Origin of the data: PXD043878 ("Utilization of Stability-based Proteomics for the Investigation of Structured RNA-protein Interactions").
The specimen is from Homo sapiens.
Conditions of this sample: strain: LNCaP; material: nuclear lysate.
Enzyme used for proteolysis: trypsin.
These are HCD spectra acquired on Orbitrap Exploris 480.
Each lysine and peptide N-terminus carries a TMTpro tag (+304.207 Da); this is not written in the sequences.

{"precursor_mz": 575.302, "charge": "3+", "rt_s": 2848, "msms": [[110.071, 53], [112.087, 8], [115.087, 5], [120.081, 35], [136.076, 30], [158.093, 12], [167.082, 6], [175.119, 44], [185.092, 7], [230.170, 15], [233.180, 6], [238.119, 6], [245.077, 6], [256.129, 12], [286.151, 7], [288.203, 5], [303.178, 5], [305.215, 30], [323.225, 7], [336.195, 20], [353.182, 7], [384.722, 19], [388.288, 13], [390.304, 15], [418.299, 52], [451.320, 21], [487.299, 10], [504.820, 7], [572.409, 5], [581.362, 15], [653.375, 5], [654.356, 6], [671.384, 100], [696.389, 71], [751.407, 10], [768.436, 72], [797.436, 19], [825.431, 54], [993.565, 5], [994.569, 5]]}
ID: LYDEMPPSALQR
Probability correct: 99%
Elemental formula: C70[13C]7H123N17[15N]2O23S | Monoisotopic mass: 1722.8935 Da | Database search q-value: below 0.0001 | Observed mass: 1722.884 Da
Annotated peaks: 175.119 is y1 | 303.178 is y2 | 487.299 is y4 | 671.384 is y6 | 336.195 is y6^2 | 768.436 is y7 | 384.722 is y7^2 | 418.299 is b1 | 581.362 is b2 | 696.389 is b3 | 825.431 is b4 | 158.093 is y1-NH3 | 286.151 is y2-NH3 | 653.375 is y6-H2O | 654.356 is y6-NH3 | 751.407 is y7-NH3 | 390.304 is a1 | 797.436 is a4 | 167.082 is PS-H2O internal | 185.092 is PS internal | 238.119 is PSA-H2O internal | 245.077 is DE internal | 256.129 is PSA internal | 353.182 is PPSA internal | 112.087 is immonium R-NH3 | 136.076 is immonium Y | 305.215 is intact tag